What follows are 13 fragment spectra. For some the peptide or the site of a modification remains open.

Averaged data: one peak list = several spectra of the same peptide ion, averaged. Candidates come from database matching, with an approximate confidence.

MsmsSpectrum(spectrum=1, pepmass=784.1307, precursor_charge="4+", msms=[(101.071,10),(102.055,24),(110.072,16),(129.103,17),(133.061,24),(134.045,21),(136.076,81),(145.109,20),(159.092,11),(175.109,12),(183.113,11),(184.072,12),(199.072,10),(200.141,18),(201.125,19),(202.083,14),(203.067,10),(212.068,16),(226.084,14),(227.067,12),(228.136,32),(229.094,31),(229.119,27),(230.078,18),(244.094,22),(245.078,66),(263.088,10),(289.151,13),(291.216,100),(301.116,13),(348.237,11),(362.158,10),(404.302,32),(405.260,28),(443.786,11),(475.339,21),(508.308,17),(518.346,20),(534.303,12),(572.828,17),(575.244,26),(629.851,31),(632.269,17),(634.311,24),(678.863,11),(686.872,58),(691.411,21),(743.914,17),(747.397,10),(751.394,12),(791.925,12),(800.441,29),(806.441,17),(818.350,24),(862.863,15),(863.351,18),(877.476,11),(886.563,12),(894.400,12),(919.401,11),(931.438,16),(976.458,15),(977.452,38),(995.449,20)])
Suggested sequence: [+144.1021]-K[+144.1021]NELLEENNLNINDSNESINGEVED - fairly confident
Mods: an iTRAQ 4-plex tag on the N-terminus and an iTRAQ 4-plex tag on K1
Molecular formula: C123[13C]6H209N35[15N]2O53
Intensity explained: 26%
Bond coverage: 9 of 24
Assigned peaks: y2-H2O 245.078, b9^2 686.872, b8^2 629.851, b11^2 800.441, imm(E) 102.055, y1 134.045, whole tag 145.109, b6^2 508.308, b7^2 572.828, internal NGE 301.116, b11-NH3^2 791.925, b5 886.563, b5^2 443.786, y2 263.088, y3 362.158

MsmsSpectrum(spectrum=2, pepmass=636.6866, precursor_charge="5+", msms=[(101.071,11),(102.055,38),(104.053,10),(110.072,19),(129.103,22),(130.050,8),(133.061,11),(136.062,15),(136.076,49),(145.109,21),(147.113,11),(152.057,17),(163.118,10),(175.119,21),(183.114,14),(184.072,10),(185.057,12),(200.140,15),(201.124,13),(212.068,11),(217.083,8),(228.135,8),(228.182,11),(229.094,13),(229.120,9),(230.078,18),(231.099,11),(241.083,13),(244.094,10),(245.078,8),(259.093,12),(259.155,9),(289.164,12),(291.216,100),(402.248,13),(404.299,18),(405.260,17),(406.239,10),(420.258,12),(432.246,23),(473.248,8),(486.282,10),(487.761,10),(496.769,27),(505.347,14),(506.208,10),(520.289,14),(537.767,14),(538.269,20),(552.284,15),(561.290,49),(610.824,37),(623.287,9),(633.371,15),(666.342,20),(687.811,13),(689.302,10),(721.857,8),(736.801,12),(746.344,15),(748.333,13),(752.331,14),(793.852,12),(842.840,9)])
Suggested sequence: [+144.1021]-LEEERS[+79.9663]NTC[+57.0215]EETEQVEETSNNK[+144.1021]R - leaning; alternatively [+144.1021]-LEEERSNT[+79.9663]C[+57.0215]EETEQVEETSNNK[+144.1021]R - doubtful
Too few site-determining ions to place the modification firmly.
Assigned peaks (first sequence): y8^2 561.290, imm(E) 102.055, y9^2 610.824, y7^2 496.769, y6^2 432.246, y1 175.119, whole tag 145.109, y10-NH3^2 666.342, y8-H2O^2 552.284, b11-H3PO4^2 752.331, b10-H3PO4^2 687.811, b10^2 736.801, imm(Q) 101.071, y7-H2O^2 487.761, b12-H2O^2 842.840, b9-H3PO4^2 623.287

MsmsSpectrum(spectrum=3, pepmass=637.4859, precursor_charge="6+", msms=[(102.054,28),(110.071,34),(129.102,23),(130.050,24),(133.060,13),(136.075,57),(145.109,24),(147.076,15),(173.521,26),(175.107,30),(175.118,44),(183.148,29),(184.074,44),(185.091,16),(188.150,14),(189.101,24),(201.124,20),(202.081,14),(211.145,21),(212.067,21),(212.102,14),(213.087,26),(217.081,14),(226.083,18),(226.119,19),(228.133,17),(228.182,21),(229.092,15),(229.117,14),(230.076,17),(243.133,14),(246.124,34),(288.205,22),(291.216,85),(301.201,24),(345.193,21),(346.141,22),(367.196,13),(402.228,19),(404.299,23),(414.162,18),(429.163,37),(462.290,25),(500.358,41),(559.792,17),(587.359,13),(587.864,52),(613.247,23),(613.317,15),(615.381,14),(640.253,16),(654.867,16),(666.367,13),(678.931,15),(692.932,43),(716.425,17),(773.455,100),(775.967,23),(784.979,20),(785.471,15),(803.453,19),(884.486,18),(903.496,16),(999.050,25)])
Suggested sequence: [+144.1021]-K[+144.1021]SPSDVK[+144.1021]PLPSPDTDVPLSSVEIENPETS[+79.9663]DQ - doubtful; alternatively [+144.1021]-K[+144.1021]SPSDVK[+144.1021]PLPSPDTDVPLSSVEIENPET[+79.9663]SDQ - doubtful; alternatively [+144.1021]-K[+144.1021]SPSDVK[+144.1021]PLPS[+79.9663]PDTDVPLSSVEIENPETSDQ - doubtful; alternatively [+144.1021]-K[+144.1021]SPSDVK[+144.1021]PLPSPDTDVPLSS[+79.9663]VEIENPETSDQ - doubtful
Too few site-determining ions to place the modification firmly.
Assigned peaks (first sequence): b7^2 587.864, b9^2 692.932, internal PDTD 429.163, imm(E) 102.054, b15^2 999.050, b9^3 462.290, y1-NH3 130.050, whole tag 145.109, b3^2 301.201, b11-H2O^2 775.967, internal PSPDTD 613.247, b11^2 784.979, b5^2 402.228, b5 803.453, b22^3 903.496, internal PLSSVE 613.317, b11^2 iso1 785.471, y1 147.076, b15^3 666.367

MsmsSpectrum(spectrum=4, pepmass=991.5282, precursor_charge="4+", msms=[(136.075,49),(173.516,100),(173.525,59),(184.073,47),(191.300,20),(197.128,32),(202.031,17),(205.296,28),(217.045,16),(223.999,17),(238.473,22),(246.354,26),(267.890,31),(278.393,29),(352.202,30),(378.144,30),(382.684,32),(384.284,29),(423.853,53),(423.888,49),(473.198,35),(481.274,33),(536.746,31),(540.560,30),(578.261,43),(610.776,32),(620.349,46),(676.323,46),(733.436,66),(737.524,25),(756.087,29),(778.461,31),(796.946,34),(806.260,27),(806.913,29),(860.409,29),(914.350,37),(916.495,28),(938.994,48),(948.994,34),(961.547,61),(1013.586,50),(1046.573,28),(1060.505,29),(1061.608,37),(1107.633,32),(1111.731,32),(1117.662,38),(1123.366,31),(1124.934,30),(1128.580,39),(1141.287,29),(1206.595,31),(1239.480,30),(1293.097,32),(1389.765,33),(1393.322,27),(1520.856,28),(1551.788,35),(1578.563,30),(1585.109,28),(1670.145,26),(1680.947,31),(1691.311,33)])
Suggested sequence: [+144.1021]-ISQFLIDVVDSYIIK[+144.1021]PIPALPVT[+79.9663]PDEPHHNNI - tentative; alternatively [+144.1021]-ISQFLIDVVDSY[+79.9663]IIK[+144.1021]PIPALPVTPDEPHHNNI - doubtful
Too few site-determining ions to place the modification firmly.
Assigned peaks (first sequence): b5 733.436, b7 961.547, imm(Y) 136.075, y12-H3PO4^2 676.323, b4 620.349, y10-H3PO4^2 578.261, y9^2 536.746, y7 860.409

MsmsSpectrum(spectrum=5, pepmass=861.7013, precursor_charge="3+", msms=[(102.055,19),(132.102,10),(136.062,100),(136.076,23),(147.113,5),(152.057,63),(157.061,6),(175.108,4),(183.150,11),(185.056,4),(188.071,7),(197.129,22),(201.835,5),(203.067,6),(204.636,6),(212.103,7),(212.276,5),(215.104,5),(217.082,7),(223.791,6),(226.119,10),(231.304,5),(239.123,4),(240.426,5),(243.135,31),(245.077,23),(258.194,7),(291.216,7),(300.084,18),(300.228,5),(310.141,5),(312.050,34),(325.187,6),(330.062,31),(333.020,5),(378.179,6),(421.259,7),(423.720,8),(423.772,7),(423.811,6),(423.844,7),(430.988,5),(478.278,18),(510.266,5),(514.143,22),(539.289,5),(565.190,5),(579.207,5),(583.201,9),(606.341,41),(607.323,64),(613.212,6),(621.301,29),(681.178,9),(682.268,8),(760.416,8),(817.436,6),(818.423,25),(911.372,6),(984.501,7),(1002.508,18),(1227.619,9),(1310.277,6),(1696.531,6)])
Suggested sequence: [+144.1021]-LYGQPGGPS[+79.9663]PQPSGDEDVDSDEL - tentative; alternatively [+144.1021]-LYGQPGGPSPQPSGDEDVDS[+79.9663]DEL - doubtful; alternatively [+144.1021]-LYGQPGGPSPQPS[+79.9663]GDEDVDSDEL - doubtful
Too few site-determining ions to place the modification firmly.
Assigned peaks (first sequence): b4 606.341, y2-H2O 243.135, imm(Y) 136.076, imm(E) 102.055, b3 478.278, y1 132.102, b6 760.416, b1 258.194, b2 421.259, b7 817.436

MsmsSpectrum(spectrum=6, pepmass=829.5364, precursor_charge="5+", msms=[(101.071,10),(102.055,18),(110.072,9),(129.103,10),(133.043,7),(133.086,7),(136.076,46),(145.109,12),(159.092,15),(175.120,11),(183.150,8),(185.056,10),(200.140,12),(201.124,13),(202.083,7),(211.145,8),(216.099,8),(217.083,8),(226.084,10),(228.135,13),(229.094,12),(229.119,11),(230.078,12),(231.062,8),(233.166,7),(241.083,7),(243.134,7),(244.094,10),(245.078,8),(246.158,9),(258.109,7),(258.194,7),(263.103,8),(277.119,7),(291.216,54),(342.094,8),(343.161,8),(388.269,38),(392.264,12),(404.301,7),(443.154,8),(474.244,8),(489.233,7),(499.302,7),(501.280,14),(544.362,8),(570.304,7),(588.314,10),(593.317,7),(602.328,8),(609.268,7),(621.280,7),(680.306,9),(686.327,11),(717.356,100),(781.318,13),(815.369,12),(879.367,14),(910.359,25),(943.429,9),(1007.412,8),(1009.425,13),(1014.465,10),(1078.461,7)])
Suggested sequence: [+144.1021]-INETDIFDDDGQNGVEFLDDES[+79.9663]DEEAQEEM[+15.9949]NNAR - fairly confident
Mods: an iTRAQ 4-plex tag on the N-terminus, phosphorylation on S22 and oxidation on M30
Molecular formula: C162[13C]3H248N44[15N]O76PS
Intensity explained: 33%
Bond coverage: 10 of 33
Assigned peaks: b5 717.356, imm(E) 102.055, y7 879.367, b3 501.280, y7-CH4SO 815.369, whole tag 145.109, y6-CH4SO 686.327, y1 175.120, imm(Q) 101.071, y9-CH4SO 1014.465, y2 246.158, y8-CH4SO 943.429, y4 474.244, b4 602.328, y5 621.280, y9 1078.461, b1 258.194

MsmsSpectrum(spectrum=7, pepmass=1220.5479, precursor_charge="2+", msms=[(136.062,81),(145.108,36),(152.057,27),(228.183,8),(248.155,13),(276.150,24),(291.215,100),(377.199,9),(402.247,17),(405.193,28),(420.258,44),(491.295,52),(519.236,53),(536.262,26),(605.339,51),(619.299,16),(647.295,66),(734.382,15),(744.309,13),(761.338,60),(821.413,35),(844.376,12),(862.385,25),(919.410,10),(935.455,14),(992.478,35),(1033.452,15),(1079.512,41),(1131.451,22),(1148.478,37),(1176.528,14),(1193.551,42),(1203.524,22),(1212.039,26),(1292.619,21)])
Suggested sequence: [+144.1021]-MENQNTGNDVNSGNSENAEK[+144.1021] - confident
Mods: an iTRAQ 4-plex tag on the N-terminus and an iTRAQ 4-plex tag on K20
Molecular formula: C89[13C]6H154N30[15N]2O41S
Intensity explained: 85%
Bond coverage: 19 of 19
Assigned peaks: y1 291.215, b4 647.295, b5 761.338, b3 519.236, y3 491.295, y4 605.339, y2 420.258, y10 1193.551, y9 1079.512, b9 1148.478, whole tag 145.108, y6 821.413, y8 992.478, b2 405.193, precursor-NH3^2 1212.039, b6 862.385, b1 276.150, b9-NH3 1131.451, y11 1292.619, y2-H2O 402.247, a4 619.299, y5 734.382, b8 1033.452, y7 935.455, y10-NH3 1176.528, b5-NH3 744.309, a1 248.155, b6-H2O 844.376, b7 919.410, a2 377.199

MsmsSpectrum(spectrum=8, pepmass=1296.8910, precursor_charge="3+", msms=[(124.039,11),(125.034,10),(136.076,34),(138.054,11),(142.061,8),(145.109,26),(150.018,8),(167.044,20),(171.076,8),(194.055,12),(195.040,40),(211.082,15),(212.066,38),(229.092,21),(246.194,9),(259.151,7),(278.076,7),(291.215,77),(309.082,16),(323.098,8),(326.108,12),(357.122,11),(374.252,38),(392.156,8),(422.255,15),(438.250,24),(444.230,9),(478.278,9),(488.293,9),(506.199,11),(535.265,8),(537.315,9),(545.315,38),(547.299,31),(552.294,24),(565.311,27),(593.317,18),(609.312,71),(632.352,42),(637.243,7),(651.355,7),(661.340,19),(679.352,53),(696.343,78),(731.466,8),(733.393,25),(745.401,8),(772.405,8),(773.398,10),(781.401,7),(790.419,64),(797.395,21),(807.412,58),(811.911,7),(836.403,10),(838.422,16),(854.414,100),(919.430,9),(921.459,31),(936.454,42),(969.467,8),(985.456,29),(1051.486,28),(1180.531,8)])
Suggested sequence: [+144.1021]-LYGSNQEDETSTNNNMNNNYVNNEMGTSGNM[+15.9949]K[+144.1021] - fairly confident
Mods: an iTRAQ 4-plex tag on the N-terminus, oxidation on M31 and an iTRAQ 4-plex tag on K32
Molecular formula: C149[13C]6H242N46[15N]2O63S3
Intensity explained: 74%
Bond coverage: 15 of 31
Assigned peaks: y7 854.414, y5 696.343, y1 291.215, y4 609.312, y7-CH4SO 790.419, b6 807.412, b5 679.352, b7 936.454, y5-CH4SO 632.352, y4-CH4SO 545.315, y2-CH4SO 374.252, imm(Y) 136.076, b4-H2O 547.299, y8-CH4SO 921.459, y8 985.456, b8 1051.486, b4 565.311, whole tag 145.109, y6-CH4SO 733.393, y2 438.250, y3 552.294, y6 797.395, internal NN 229.092, b5-H2O 661.340, internal NNNY 506.199, y7-H2O 836.403, b3 478.278, y3-CH4SO 488.293, b7-NH3 919.430, a4 537.315, b9 1180.531, internal NNY 392.156, y3-NH3 535.265, a5 651.355

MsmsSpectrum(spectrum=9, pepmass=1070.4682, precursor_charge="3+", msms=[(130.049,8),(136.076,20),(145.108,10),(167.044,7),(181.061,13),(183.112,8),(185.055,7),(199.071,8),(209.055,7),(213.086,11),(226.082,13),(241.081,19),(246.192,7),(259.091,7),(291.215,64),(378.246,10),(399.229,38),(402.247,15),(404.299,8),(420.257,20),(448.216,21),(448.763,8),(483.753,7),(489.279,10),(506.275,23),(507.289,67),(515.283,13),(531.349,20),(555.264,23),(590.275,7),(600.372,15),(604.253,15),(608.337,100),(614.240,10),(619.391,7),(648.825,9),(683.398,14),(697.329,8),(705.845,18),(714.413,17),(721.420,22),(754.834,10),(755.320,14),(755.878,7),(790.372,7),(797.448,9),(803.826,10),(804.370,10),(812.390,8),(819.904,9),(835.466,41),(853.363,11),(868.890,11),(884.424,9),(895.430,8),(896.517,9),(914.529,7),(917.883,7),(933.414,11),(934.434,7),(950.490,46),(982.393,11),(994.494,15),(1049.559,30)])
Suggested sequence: [+144.1021]-K[+144.1021]NS[+79.9663]NT[+79.9663]VDSS[+79.9663]ENVEEVVDNLTSEK[+144.1021] - tentative; alternatively [+144.1021]-K[+144.1021]NS[+79.9663]NT[+79.9663]VDS[+79.9663]SENVEEVVDNLTSEK[+144.1021] - tentative
Too few site-determining ions to place the modification firmly.
Assigned peaks (first sequence): y4 608.337, y3 507.289, y1 291.215, y7 950.490, y6 835.466, y8 1049.559, b7-H3PO4^2 555.264, y5 721.420, b5-H3PO4^2 448.216, y2 420.257, b2 531.349, internal EE-H2O 241.081, b4-H3PO4 714.413, y2-H2O 402.247, b6-H3PO4 994.494, b7^2 604.253, b3-H3PO4 600.372, b12-H3PO4^2 853.363, b14-H3PO4^2 982.393, y3-H2O 489.279, whole tag 145.108, b11-H3PO4^2 803.826, b5-H3PO4 895.430, b4 812.390, internal EE 259.091, b13-H3PO4^2 917.883

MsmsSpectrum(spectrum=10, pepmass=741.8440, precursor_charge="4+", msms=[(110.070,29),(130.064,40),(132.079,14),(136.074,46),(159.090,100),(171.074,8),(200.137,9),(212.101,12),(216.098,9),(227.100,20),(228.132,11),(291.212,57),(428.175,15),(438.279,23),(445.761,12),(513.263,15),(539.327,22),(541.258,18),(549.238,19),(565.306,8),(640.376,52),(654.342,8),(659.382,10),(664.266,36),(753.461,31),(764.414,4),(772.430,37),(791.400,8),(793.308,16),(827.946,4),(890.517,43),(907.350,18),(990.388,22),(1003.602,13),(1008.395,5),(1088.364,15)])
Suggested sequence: [+144.1021]-GYS[+79.9663]DDENTWEPESNLIHLTTFK[+144.1021] - confident
Mods: an iTRAQ 4-plex tag on the N-terminus, phosphorylation on S3 and an iTRAQ 4-plex tag on K22
Molecular formula: C123[13C]6H191N30[15N]2O46P
Intensity explained: 84%
Bond coverage: 9 of 21
Assigned peaks: imm(W) 159.090, y1 291.212, y4 640.376, imm(Y) 136.074, y6 890.517, y12^2 772.430, b5-H3PO4 664.266, y5 753.461, imm(H) 110.070, y2 438.279, y3 539.327, internal EP 227.100, b4-H3PO4 549.238, internal PESNL 541.258, b7-H3PO4 907.350, b6-H3PO4 793.308, b8-H2O 1088.364, internal PESN 428.175, y7 1003.602, y6^2 445.761, internal NL 228.132, y10^2 659.382, internal NT 216.098, internal NL-CO 200.137, internal PESNLI 654.342, b8-H3PO4 1008.395, y13-H2O^2 827.946

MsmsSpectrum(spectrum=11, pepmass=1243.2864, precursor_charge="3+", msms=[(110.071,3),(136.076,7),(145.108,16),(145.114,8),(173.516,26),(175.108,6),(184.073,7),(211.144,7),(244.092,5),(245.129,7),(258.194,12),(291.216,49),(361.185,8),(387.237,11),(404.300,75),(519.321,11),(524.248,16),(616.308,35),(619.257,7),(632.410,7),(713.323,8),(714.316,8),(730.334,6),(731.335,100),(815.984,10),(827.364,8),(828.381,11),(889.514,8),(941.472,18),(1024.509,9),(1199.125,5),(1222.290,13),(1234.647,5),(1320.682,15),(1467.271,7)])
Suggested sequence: [+144.1021]-IENDDPLM[+15.9949]PFMQDFEDIQK[+144.1021]DIEQLDIK[+144.1021] - fairly confident; alternatively [+144.1021]-IENDDPLMPFM[+15.9949]QDFEDIQK[+144.1021]DIEQLDIK[+144.1021] - doubtful
Too few site-determining ions to place the modification firmly.
Mods: an iTRAQ 4-plex tag on the N-terminus, oxidation on M8, an iTRAQ 4-plex tag on K19 and an iTRAQ 4-plex tag on K27
Molecular formula: C156[13C]9H259N36[15N]3O54S2
Intensity explained: 74%
Bond coverage: 12 of 26
Assigned peaks (first sequence): b5 731.335, y2 404.300, y1 291.216, b4 616.308, b7 941.472, whole tag 145.108, y19^2 1320.682, b1 258.194, b6 828.381, b2 387.237, y11^2 815.984, b8-CH4SO 1024.509, y6 889.514, b5-H2O 713.323, internal PL 211.144, internal PFMQD 619.257, internal PF 245.129, y4 632.410, internal EN 244.092

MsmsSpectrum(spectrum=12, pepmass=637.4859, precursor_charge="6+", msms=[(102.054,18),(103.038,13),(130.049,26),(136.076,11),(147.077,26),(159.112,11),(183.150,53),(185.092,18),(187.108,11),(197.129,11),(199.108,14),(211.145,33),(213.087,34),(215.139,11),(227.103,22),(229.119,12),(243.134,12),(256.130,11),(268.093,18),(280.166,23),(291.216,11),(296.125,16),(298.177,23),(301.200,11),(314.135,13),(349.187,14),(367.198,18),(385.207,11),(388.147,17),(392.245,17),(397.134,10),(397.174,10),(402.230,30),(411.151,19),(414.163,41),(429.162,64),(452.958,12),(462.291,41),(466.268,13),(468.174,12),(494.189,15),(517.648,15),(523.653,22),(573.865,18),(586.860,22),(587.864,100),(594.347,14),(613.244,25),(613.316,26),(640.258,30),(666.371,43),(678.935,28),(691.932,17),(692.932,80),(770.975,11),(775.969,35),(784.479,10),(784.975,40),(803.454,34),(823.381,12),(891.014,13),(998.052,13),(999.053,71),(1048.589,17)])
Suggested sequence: [+144.1021]-K[+144.1021]SPSDVK[+144.1021]PLPSPDTDVPLSSVEIENPETS[+79.9663]DQ - doubtful; alternatively [+144.1021]-K[+144.1021]SPSDVK[+144.1021]PLPSPDTDVPLSSVEIENPET[+79.9663]SDQ - doubtful; alternatively [+144.1021]-K[+144.1021]SPSDVK[+144.1021]PLPSPDTDVPLSS[+79.9663]VEIENPETSDQ - doubtful; alternatively [+144.1021]-K[+144.1021]SPSDVK[+144.1021]PLPSPDTDVPLS[+79.9663]SVEIENPETSDQ - doubtful
Too few site-determining ions to place the modification firmly.
Assigned peaks (first sequence): b7^2 587.864, b9^2 692.932, b15^2 999.053, internal PDTD 429.162, internal PL-CO 183.150, b15^3 666.371, b9^3 462.291, b11^2 784.975, b11-H2O^2 775.969, b5 803.454, internal PD 213.087, internal PL 211.145, b5^2 402.230, y1-NH3 130.049, y1 147.077, internal PLSSVE 613.316, internal PSPDTD 613.244, internal LPS-H2O 280.166, internal LPS 298.177, internal PE 227.103, b11^3 523.653, imm(E) 102.054, internal SP 185.092, b7^3 392.245, b16^2 1048.589, internal PDT-H2O 296.125, b13^3 594.347, internal PE-CO 199.108, b13^2 891.014, internal PDT 314.135, internal EI 243.134, internal VE 229.119, internal SV 187.108, internal SV-CO 159.112, internal VP 197.129, internal PLSS 385.207, b3^2 301.200, internal EI-CO 215.139, internal PSPD 397.174

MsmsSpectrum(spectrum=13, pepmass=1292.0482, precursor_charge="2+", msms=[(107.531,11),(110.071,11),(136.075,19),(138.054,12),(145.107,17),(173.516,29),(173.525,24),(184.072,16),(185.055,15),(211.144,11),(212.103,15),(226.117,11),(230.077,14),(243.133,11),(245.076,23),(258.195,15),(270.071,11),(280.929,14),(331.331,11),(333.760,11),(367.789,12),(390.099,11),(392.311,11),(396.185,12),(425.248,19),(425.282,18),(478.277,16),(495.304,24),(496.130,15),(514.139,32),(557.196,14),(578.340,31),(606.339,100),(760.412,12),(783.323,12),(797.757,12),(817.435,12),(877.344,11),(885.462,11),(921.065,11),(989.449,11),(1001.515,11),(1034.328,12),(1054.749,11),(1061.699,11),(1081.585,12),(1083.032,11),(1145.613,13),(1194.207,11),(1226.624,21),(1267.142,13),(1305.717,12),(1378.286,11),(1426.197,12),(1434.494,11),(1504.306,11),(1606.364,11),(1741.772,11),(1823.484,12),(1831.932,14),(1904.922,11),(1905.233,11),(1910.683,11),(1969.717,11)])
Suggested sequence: [+144.1021]-LYGQPGGPSPQPSGDEDVDS[+79.9663]DEL - tentative; alternatively [+144.1021]-LYGQPGGPSPQPS[+79.9663]GDEDVDSDEL - tentative
Too few site-determining ions to place the modification firmly.
Assigned peaks (first sequence): b4 606.339, a4 578.340, b11 1226.624, imm(Y) 136.075, whole tag 145.107, b3 478.277, b1 258.195, internal PGG 212.103, internal PGGPS 396.185, b6 760.412, b7 817.435, b9 1001.515, y2-H2O 243.133

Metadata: The biological material was derived from Plasmodium falciparum. Fragmentation technique: HCD.